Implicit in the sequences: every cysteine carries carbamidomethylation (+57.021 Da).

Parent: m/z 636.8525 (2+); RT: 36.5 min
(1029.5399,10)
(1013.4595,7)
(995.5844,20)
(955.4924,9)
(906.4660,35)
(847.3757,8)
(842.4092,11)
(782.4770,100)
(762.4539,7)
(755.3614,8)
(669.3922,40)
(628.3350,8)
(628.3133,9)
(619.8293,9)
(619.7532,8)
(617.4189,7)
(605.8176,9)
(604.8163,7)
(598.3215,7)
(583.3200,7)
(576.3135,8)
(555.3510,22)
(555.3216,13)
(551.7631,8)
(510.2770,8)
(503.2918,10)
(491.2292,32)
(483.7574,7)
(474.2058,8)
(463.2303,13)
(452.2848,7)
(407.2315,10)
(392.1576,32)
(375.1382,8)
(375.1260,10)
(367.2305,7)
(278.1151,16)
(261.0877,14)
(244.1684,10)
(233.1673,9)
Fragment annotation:
y2	244.1684
b2-17	261.0877
b2	278.1151
b3-17	375.1260
b3	392.1576
a4	463.2303
b4-17	474.2058
b4	491.2292
y10^2	555.3216
y5	555.3510
precursor-17^2	628.3350
y6	669.3922
y7	782.4770
y9	995.5844
b9	1029.5399
Candidate peptides: {"YNNVINPTLPK": "99%"}
Elemental formula: C58H93N15O17
Theoretical neutral mass: 1271.6874 Da
Share of listed intensity explained: 60%
Cleavages seen: 7 of 10
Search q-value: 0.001
Observed mass: 1271.690 Da
Residues whose order the peaks leave open: P7-L9, P10-K11

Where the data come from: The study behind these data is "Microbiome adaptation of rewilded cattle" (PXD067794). Sample organism: Bos taurus. Recorded for this sample: material: feces; setting: rewilded free-ranging herd, forest and coastal foraging; extract: microbial cell protein, in-gel tryptic digest. Proteolytic enzyme: trypsin. The measurements were made on timsTOF Pro.